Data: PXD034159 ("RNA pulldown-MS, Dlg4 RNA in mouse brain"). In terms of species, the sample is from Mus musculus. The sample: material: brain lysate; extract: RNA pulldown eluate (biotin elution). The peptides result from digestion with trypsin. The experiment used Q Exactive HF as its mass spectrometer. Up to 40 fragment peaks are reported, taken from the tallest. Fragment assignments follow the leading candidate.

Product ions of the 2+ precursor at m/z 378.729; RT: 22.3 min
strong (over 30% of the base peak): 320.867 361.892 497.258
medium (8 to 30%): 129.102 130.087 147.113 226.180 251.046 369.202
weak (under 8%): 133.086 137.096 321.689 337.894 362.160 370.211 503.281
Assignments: -
Candidate: not identified
Measured neutral mass: 755.443 Da